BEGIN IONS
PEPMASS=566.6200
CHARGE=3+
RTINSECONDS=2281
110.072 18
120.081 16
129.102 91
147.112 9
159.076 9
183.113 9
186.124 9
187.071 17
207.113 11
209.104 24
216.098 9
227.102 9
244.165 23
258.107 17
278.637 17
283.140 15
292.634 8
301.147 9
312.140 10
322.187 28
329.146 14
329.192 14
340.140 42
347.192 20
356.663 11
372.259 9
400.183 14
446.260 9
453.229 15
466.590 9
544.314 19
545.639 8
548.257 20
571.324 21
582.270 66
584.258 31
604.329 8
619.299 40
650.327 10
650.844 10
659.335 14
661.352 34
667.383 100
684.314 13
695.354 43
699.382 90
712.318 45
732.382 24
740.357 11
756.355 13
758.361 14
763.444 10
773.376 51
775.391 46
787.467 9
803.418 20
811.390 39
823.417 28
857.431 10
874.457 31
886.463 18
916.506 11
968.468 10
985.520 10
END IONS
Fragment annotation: 147.112 = y1 +K, 347.192 = y3 +AE, 446.260 = y4 +V, 604.329 = y6 +GT, 661.352 = y7 +G, 775.391 = y8 +N, 874.457 = y9 +V, 209.104 = b2 +AH, 322.187 = b3 +L, 453.229 = b4 +M, 582.270 = b5 +E, 695.354 = b6 +I, 823.417 = b7 +Q, 129.102 = y1-H2O, 758.361 = y8-NH3, 857.431 = y9-NH3, 216.098 = int GGT, 110.072 = Imm-H
Possible identities:
* AHLMEIQVNGGTVAEK at M+1 (0.60)
* AHLMEIQ[+0.9840]VNGGTVAEK (0.30)
The 1 Da shift has two readings: isotope or deamidation.
Species: Homo sapiens
Precursor neutral mass: 1696.838 Da (M+1 peak)

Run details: Source organism: Homo sapiens. The digestion used trypsin. Ions fragmented via HCD.